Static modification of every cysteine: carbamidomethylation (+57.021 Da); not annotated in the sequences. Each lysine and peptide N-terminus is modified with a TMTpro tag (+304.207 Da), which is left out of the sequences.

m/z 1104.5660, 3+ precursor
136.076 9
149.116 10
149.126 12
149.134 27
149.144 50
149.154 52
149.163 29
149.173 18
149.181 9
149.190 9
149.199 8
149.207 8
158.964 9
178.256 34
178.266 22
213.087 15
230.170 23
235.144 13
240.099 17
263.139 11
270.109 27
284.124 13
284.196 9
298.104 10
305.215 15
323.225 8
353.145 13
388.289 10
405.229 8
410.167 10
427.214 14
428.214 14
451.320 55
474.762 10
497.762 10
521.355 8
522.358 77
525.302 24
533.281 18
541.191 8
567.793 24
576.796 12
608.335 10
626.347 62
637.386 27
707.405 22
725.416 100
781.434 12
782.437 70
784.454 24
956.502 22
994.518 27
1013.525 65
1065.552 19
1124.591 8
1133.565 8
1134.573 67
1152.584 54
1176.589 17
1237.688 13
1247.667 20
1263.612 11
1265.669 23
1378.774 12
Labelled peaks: y1 451.320; y2 522.358; y3 637.386; y4 784.454; y6 956.502; y7 1013.525; y8 1176.589; y9 1263.612; b2 525.302; b3 626.347; b4 725.416; b5 782.437; b7 994.518; b8 1065.552; b9 1152.584; b10 1265.669; b3-H2O 608.335; b4-H2O 707.405; b9-H2O 1134.573; b10-H2O 1247.667; a9 1124.591; PD internal 213.087; GPD internal 270.109; PDA internal 284.124; ILG internal 284.196; LGQE internal 428.214; imm. Y 136.076; whole tag 305.215
Possible identities:
1) GYTVGPDASIILGQEQDSYGGDFDAK, 0.90
Modifications: only the fixed ones
Molecular formula: C134[13C]14H225N31[15N]4O50
Calculated mass: 3310.6491 Da
Precursor mass error: +8.2 ppm
Intensity explained: 61%
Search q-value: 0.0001
Protein match: C-reactive protein (Crp, P14847)
Location: 143-168

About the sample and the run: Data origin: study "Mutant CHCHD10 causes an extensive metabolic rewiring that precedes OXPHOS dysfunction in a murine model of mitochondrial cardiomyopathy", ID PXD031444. The sample was sourced from Mus musculus. Cleaved with trypsin. The spectra come from Orbitrap Fusion Lumos, and fragmentation was by HCD.